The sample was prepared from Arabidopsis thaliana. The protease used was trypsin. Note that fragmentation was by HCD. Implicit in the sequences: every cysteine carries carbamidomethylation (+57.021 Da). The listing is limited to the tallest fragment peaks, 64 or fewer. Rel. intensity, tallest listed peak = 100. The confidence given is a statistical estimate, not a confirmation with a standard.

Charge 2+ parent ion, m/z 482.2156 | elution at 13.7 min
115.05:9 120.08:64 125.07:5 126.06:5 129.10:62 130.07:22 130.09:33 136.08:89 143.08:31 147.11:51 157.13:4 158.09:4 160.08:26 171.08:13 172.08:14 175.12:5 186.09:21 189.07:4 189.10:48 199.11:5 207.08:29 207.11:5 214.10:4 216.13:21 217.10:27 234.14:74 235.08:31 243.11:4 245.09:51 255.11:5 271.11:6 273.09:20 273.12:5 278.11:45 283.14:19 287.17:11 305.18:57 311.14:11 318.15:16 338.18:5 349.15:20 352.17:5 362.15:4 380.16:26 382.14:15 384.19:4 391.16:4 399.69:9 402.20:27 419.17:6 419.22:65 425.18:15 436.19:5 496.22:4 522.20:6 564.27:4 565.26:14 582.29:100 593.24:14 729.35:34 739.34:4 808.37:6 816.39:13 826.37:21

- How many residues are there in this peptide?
  Number of residues: 8.

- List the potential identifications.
  M(+15.99)SFYNASK (almost certain)

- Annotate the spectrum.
  F immonium: 120.08
y1-H2O: 129.10
y1-NH3: 130.09
Y immonium: 136.08
y1: 147.11
NA-CO internal: 158.09
b2-CH4SO: 171.08
NA internal: 186.09
a2: 207.08
y2-H2O: 216.13
y2: 234.14
b2: 235.08
NAS-H2O internal: 255.11
NAS internal: 273.12
YN internal: 278.11
FY-CO internal: 283.14
y3-H2O: 287.17
y3: 305.18
FY internal: 311.14
b3-CH4SO: 318.15
YNA internal: 349.15
b3: 382.14
y7-H2O^2: 399.69
y4-NH3: 402.20
y4: 419.22
FYN internal: 425.18
YNAS internal: 436.19
FYNA internal: 496.22
y5-H2O: 564.27
y5-NH3: 565.26
y5: 582.29
y6: 729.35
y7: 816.39

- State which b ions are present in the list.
  b2 and b3.

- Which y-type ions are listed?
  y1, y2, y3, y4, y5, y6 and y7.

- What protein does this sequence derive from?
  11-beta-hydroxysteroid dehydrogenase 1A (HSD1, P0DKC5), residues 194 to 201; the same sequence is also encoded elsewhere (other genes: 1).

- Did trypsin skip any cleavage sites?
  No, none.